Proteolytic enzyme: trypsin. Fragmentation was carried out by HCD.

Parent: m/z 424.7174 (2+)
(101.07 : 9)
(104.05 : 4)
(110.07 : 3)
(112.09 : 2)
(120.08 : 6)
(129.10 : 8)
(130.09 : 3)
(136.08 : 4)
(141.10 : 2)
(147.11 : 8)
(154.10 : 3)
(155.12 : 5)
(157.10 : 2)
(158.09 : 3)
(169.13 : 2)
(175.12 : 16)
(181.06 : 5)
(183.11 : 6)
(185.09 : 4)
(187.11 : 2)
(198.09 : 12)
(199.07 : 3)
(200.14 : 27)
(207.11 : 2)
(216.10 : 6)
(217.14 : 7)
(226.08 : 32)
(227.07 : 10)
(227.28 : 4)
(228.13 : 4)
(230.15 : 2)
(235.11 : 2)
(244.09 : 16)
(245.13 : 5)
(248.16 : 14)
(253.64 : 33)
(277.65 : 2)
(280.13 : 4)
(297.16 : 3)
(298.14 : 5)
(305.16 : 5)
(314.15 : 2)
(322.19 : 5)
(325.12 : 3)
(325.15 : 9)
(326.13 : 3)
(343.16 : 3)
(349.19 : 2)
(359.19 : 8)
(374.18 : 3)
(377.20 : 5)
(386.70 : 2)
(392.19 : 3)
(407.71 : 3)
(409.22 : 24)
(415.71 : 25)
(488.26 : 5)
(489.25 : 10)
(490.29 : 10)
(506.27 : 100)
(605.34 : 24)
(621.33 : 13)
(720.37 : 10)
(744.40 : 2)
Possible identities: {"QDVPSFR": 0.99}
Theoretical neutral mass: 847.4188 Da
Error: +1.7 ppm
Backbone bonds with an ion: 6 of 6
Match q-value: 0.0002
Measured neutral mass: 847.420 Da
Order taken from the database: none
Peak annotations:
(101.07 : 9) [a1]
(104.05 : 4) [?]
(110.07 : 3) [?]
(112.09 : 2) [immonium R-NH3]
(120.08 : 6) [immonium F]
(129.10 : 8) [?]
(130.09 : 3) [?]
(136.08 : 4) [?]
(141.10 : 2) [?]
(147.11 : 8) [?]
(154.10 : 3) [?]
(155.12 : 5) [?]
(157.10 : 2) [internal-PS-CO]
(158.09 : 3) [y1-NH3]
(169.13 : 2) [?]
(175.12 : 16) [y1]
(181.06 : 5) [?]
(183.11 : 6) [?]
(185.09 : 4) [internal-PS]
(187.11 : 2) [?]
(198.09 : 12) [?]
(199.07 : 3) [?]
(200.14 : 27) [?]
(207.11 : 2) [internal-SF-CO]
(216.10 : 6) [a2]
(217.14 : 7) [?]
(226.08 : 32) [b2-H2O]
(227.07 : 10) [b2-NH3]
(227.28 : 4) [?]
(228.13 : 4) [?]
(230.15 : 2) [?]
(235.11 : 2) [internal-SF]
(244.09 : 16) [b2]
(245.13 : 5) [?]
(248.16 : 14) [?]
(253.64 : 33) [y4++]
(277.65 : 2) [?]
(280.13 : 4) [?]
(297.16 : 3) [?]
(298.14 : 5) [?]
(305.16 : 5) [y2-NH3]
(314.15 : 2) [?]
(322.19 : 5) [y2]
(325.12 : 3) [?]
(325.15 : 9) [b3-H2O]
(326.13 : 3) [b3-NH3]
(343.16 : 3) [b3]
(349.19 : 2) [?]
(359.19 : 8) [?]
(374.18 : 3) [?]
(377.20 : 5) [?]
(386.70 : 2) [?]
(392.19 : 3) [y3-NH3]
(407.71 : 3) [?]
(409.22 : 24) [y3]
(415.71 : 25) [precursor-H2O++]
(488.26 : 5) [y4-H2O]
(489.25 : 10) [y4-NH3]
(490.29 : 10) [?]
(506.27 : 100) [y4]
(605.34 : 24) [y5]
(621.33 : 13) [?]
(720.37 : 10) [y6]
(744.40 : 2) [?]